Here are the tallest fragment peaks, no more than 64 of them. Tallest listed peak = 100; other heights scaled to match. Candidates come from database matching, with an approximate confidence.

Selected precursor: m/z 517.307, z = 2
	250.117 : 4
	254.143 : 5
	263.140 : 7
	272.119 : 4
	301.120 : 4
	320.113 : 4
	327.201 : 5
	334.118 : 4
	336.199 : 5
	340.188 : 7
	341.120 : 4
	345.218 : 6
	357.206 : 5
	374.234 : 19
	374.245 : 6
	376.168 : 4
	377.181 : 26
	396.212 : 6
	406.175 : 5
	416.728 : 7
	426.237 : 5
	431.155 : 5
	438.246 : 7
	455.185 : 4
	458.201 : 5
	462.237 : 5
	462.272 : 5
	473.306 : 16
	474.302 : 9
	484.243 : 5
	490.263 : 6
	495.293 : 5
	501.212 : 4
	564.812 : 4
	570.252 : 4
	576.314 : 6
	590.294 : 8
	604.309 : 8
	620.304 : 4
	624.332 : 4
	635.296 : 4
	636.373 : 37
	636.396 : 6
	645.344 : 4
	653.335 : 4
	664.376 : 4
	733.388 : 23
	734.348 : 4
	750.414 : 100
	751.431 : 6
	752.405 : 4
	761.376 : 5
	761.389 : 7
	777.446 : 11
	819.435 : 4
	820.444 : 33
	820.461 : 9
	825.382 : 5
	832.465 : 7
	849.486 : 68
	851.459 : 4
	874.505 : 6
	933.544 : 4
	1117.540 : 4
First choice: ALVNYVNLK - 0.99
PTMs: none | Explained intensity: 50% | Cleavages seen: 5 of 8 | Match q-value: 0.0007 | Source protein: DNA topoisomerase (ATP-hydrolyzing) (NEF87_004585, A0ABY6HXQ4) | Position in protein: 609-617 | Protein's organism: Candidatus Lokiarchaeum | Observed mass: 1032.599 Da
Marked peaks:
263.140	internal YV
327.201	internal LVN
374.245	y3
377.181	internal VNY
416.728	y7-NH3^2
473.306	y4
490.263	internal LVNY
636.373	y5
733.388	y6-NH3
750.414	y6
832.465	y7-NH3
849.486	y7

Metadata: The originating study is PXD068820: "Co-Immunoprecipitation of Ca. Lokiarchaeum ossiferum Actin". Organism(s): Candidatus Lokiarchaeum ossiferum. The sample: material: formaldehyde-crosslinked cell lysate; treatment: anti-Lokiactin antibody pull-down; extract: immunoprecipitation, on-bead digest. Protein cleavage by trypsin. The data come from timsTOF HT.